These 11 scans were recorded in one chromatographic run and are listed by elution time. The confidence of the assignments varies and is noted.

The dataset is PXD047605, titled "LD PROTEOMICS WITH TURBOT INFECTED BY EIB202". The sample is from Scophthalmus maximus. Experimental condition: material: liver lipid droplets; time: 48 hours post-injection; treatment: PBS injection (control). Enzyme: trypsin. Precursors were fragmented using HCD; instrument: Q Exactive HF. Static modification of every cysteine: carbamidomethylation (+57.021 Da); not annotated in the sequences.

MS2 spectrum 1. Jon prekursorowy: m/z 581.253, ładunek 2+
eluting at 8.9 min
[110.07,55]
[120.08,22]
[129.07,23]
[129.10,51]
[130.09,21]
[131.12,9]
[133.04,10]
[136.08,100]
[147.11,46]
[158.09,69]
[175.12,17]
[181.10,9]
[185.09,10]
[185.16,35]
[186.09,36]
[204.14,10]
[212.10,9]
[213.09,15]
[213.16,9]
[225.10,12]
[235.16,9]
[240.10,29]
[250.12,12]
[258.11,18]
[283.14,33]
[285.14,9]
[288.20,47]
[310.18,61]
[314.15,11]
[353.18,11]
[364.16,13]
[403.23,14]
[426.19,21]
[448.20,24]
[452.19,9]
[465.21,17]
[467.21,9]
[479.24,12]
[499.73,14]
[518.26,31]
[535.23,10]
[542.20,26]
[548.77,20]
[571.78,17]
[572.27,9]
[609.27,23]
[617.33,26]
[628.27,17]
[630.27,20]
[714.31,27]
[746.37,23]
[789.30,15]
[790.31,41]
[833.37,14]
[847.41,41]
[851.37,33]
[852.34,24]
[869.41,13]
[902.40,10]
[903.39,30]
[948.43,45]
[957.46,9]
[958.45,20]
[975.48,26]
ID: unassigned

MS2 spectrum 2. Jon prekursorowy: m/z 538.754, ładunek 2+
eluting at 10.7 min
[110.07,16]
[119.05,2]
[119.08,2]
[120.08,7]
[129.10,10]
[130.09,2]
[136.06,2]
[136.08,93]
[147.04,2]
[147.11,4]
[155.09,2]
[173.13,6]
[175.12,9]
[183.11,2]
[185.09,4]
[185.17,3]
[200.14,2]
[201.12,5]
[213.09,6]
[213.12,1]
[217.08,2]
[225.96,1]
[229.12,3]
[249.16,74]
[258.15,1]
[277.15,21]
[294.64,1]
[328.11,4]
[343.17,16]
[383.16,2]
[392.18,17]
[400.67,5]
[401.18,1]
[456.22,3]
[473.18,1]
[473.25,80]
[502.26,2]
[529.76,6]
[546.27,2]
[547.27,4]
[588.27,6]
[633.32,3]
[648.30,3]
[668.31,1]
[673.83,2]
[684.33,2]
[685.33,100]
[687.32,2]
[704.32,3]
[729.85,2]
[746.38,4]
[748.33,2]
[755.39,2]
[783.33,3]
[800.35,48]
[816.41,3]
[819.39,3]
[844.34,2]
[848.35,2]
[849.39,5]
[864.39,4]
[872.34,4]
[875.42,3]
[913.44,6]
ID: no peptide assigned

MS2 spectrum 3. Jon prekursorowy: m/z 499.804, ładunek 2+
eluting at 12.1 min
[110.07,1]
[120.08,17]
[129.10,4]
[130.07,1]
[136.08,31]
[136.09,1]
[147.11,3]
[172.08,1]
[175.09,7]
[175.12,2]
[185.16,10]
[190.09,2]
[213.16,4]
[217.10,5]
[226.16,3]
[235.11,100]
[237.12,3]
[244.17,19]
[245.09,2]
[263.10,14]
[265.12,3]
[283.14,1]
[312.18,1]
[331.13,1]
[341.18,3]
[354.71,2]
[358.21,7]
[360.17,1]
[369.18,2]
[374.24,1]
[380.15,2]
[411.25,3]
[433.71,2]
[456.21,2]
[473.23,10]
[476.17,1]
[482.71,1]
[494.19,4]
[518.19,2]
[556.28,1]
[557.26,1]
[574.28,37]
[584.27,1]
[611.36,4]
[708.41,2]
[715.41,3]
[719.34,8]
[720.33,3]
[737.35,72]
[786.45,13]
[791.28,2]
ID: LVAGGQVVAGK
Estimated confidence: 50%
Interpreted peaks: 147.11 y1, 374.24 y4, 715.41 y8, 358.21 y8 2+, 786.45 y9, 213.16 b2, 129.10 y1-H2O, 185.16 a2

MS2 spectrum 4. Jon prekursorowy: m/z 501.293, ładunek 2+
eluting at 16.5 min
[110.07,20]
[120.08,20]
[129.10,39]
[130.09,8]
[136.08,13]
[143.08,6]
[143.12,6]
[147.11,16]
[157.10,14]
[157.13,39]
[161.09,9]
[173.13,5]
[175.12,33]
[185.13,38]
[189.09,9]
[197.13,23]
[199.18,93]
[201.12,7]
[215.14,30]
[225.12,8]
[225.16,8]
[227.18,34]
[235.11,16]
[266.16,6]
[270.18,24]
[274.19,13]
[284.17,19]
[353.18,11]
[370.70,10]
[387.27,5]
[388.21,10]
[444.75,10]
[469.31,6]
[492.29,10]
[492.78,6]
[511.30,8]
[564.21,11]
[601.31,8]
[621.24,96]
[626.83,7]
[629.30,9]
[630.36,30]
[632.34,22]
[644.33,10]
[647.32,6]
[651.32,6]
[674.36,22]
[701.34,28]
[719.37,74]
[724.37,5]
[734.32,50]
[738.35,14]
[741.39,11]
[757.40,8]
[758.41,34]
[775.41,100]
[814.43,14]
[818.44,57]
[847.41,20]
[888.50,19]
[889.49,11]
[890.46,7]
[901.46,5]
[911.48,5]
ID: LLTYNLHK
Estimated confidence: 95%
Interpreted peaks: 147.11 y1, 511.30 y4, 674.36 y5, 775.41 y6, 388.21 y6 2+, 888.50 y7, 444.75 y7 2+, 227.18 b2, 129.10 y1-H2O, 130.09 y1-NH3, 266.16 y2-H2O, 757.40 y6-H2O, 199.18 a2, 492.29 parent-H2O 2+, 492.78 parent-NH3 2+, 110.07 immonium H, 136.08 immonium Y
Probably co-isolated: GVLLGGCGDR/2 at m/z 502.25, with 157.10 b2, 175.12 y1, 270.18 b3, 621.24 y6, 734.32 y7, 847.41 y8

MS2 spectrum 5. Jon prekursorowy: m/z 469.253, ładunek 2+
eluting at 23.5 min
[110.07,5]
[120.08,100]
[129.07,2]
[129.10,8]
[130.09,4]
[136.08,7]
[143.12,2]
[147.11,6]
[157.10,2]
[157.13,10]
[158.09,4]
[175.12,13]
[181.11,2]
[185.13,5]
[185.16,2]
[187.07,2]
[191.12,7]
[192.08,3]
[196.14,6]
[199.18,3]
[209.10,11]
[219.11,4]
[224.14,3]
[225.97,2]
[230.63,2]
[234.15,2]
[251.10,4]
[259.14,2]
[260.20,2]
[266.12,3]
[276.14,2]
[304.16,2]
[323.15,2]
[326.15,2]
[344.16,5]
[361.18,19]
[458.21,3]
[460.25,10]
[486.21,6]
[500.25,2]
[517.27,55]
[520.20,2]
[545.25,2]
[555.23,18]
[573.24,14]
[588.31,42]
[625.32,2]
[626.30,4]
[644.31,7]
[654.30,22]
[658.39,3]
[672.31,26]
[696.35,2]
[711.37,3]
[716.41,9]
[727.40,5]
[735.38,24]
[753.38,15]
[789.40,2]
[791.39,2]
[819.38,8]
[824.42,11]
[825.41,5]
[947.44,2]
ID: LAGSSDFLK
Estimated confidence: 80%
Interpreted peaks: 147.11 y1, 260.20 y2, 696.35 y6, 753.38 y7, 824.42 y8, 185.13 b2, 791.39 b8, 129.10 y1-H2O, 130.09 y1-NH3, 735.38 y7-H2O, 224.14 b3-H2O, 157.13 a2, 460.25 parent-H2O 2+, 120.08 immonium F

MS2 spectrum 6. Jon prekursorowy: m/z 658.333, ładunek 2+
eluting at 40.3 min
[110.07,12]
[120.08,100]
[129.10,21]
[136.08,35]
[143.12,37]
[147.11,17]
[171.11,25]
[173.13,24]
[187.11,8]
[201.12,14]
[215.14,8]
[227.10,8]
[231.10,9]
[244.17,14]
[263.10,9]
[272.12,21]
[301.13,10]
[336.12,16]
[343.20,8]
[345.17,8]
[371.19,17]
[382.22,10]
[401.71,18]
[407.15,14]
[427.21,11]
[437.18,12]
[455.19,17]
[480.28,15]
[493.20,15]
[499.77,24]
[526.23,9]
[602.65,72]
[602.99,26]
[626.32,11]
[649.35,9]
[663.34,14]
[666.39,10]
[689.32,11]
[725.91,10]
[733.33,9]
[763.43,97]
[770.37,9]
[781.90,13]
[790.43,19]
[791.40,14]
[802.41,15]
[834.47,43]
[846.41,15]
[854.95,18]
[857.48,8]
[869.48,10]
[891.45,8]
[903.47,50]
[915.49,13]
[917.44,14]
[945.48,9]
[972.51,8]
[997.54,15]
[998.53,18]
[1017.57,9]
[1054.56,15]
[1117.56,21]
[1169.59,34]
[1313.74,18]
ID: FNGYAPSVGYLK
Estimated confidence: 90%
Interpreted peaks: 147.11 y1, 480.28 y4, 666.39 y6, 763.43 y7, 382.22 y7 2+, 834.47 y8, 997.54 y9, 1054.56 y10, 129.10 y1-H2O, 649.35 y6-NH3, 301.13 b3-H2O, 120.08 immonium F, 136.08 immonium Y

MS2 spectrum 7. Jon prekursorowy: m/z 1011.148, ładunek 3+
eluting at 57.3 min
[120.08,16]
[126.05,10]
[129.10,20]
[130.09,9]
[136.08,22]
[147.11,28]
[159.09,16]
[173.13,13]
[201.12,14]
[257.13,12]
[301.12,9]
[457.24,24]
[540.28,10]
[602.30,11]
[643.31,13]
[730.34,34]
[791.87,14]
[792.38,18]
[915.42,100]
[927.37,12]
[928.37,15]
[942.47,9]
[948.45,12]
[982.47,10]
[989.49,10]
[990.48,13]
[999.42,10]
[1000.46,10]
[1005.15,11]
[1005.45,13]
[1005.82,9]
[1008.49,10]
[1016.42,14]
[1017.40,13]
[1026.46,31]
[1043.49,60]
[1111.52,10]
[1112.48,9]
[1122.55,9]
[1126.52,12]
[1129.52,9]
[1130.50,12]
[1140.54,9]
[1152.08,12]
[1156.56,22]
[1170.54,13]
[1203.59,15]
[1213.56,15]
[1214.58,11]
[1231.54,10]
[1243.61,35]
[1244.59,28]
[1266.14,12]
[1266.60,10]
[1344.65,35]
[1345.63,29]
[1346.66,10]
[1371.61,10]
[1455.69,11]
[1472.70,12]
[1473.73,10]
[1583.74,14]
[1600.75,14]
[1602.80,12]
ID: unidentified
Seems to contain ions of: GNEEEDGTLALTSIQQTSIQGQSGEFYK/3 at m/z 1010.81, with 147.11 y1, 301.12 b3, 457.24 y3, 643.31 y5, 730.34 y6, 915.42 y8, 1016.42 b10, 1156.56 y10, 1344.65 y12, 1472.70 y13, 1600.75 y14

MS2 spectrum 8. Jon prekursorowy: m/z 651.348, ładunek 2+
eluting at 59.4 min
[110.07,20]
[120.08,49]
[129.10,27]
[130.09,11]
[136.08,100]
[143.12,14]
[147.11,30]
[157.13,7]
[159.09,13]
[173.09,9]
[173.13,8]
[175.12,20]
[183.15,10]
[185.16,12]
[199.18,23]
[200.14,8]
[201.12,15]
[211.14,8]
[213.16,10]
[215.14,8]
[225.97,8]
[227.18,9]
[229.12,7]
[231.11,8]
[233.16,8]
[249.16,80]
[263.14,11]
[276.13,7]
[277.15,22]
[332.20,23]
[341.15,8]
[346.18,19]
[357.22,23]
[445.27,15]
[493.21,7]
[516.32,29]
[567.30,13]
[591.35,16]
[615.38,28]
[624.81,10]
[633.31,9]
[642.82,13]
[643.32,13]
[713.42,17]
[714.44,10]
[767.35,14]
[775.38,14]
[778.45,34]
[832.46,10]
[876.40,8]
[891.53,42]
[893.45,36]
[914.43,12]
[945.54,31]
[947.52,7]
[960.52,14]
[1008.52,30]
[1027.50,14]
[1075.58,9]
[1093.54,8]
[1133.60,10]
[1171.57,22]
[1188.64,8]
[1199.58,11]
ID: unidentified

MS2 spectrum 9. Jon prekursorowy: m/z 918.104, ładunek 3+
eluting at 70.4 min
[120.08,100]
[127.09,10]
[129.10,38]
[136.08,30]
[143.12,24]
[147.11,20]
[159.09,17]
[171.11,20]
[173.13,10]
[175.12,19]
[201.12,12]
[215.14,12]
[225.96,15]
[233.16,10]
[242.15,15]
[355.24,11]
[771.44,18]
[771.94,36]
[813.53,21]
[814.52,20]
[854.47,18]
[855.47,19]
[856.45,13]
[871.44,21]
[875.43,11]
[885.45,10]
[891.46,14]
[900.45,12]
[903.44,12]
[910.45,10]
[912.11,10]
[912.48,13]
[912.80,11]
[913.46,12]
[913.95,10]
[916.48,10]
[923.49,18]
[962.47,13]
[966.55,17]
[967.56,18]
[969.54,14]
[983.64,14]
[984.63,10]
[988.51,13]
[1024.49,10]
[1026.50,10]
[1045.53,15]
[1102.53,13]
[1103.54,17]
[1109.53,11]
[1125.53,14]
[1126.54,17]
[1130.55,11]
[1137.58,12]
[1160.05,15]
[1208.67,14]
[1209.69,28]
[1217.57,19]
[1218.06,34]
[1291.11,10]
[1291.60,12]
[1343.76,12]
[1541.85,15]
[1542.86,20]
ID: no confident match

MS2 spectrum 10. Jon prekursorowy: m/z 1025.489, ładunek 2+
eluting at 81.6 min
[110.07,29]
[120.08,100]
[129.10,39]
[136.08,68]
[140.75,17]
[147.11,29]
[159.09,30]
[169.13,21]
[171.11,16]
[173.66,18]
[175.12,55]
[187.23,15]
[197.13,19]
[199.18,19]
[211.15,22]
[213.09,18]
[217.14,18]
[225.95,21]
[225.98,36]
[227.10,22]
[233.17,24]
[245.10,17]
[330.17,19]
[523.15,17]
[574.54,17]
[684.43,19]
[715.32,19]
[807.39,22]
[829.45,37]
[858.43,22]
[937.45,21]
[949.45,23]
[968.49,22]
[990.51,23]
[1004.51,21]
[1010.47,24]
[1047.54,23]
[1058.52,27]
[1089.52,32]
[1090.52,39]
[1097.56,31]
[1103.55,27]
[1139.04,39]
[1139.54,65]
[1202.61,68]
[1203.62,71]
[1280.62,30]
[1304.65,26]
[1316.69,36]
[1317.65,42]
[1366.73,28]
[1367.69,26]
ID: no confident match

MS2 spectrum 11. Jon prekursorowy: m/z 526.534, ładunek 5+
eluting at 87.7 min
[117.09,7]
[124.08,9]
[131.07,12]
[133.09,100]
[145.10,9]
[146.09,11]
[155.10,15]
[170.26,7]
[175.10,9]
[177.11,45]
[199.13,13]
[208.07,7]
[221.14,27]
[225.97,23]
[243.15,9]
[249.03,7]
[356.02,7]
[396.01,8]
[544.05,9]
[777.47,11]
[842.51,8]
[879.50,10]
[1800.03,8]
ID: unidentified